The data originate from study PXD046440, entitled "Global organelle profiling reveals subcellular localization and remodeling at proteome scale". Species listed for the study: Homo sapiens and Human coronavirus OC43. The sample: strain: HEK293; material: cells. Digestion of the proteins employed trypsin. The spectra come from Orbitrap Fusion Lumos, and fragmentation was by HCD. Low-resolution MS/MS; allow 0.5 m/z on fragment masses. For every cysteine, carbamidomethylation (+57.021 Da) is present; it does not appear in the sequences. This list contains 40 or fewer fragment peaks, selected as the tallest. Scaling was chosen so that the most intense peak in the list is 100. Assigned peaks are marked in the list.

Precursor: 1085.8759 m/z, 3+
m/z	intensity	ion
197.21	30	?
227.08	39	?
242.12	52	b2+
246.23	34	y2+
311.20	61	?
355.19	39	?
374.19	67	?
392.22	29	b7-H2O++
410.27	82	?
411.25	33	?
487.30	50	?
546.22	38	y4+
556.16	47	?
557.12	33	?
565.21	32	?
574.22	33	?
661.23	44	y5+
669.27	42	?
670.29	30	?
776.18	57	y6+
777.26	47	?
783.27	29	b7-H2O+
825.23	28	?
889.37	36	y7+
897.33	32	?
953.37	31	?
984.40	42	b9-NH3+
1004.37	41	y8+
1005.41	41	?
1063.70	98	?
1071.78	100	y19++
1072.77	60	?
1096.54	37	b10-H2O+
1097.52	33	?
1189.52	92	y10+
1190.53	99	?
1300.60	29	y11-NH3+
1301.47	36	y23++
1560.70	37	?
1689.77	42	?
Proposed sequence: QLSVPEFISLPVGTVENQQGQDIDDNWVK [strong]
Modified residues: none | Chemical formula: C144H223N37O49 | Theoretical neutral mass: 3254.6095 Da | Share of listed intensity explained: 37% | Protein's organism: Homo sapiens | Observed mass: 3254.606 Da | Stretches of unproven order: Q1-L2, S3-E6, F7-L10, P11-Q19, G20-Q21, N26-W27, V28-K29